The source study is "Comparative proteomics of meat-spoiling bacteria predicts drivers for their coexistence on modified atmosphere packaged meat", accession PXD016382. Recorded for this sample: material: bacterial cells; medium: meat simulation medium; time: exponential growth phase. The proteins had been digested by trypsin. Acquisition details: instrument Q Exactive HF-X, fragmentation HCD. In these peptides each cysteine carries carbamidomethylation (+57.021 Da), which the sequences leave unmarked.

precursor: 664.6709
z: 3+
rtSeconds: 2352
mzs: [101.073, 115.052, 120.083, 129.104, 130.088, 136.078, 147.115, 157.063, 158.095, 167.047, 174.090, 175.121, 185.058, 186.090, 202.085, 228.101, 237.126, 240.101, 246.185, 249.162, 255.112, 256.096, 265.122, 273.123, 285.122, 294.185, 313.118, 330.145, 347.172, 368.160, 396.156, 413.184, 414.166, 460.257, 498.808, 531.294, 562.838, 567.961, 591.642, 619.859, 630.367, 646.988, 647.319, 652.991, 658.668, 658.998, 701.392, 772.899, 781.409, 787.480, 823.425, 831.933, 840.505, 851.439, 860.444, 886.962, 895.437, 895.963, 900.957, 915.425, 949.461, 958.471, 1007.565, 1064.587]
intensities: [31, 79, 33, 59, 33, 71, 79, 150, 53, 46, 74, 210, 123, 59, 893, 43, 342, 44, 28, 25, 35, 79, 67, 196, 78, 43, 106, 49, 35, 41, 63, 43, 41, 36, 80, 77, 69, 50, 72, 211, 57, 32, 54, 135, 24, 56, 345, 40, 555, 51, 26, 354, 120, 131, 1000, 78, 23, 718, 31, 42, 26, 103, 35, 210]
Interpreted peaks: y15++ 860.444, b2+ 202.085, y16++ 895.963, y13++ 781.409, y14++ 831.933, y12++ 701.392, y11++ 619.859, y1+ 175.121, b3+ 273.123, y15-H2O++ 851.439, b2-NH3+ 185.058, y8+ 840.505, b4-NH3+ 313.118, y9++ 498.808, b3-NH3+ 256.096, y16-H2O++ 886.962, y5+ 531.294, y3++ 174.090, imm Y 136.078, y10++ 562.838, internal NA 186.090, y6+ 630.367, precursor-NH3+++ 658.998, y1-NH3+ 158.095, b4+ 330.145, b5-H2O+ 413.184, b5-NH3+ 414.166, y13-NH3++ 772.899, y4+ 460.257, b3-H2O+ 255.112, y3+ 347.172, imm Q 101.073, b15++ 823.425, precursor-H2O+++ 658.668
Top hit: SNAGTCYNQRPIVALGDR
Posterior probability: 0.99
Formula: C82H134N28O28S | Calculated mass: 1990.9643 Da | Error: +13.3 ppm | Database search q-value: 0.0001 | Observed mass: 1990.991 Da | Residues whose order the peaks leave open: S1-N2, P11-I12, G16-D17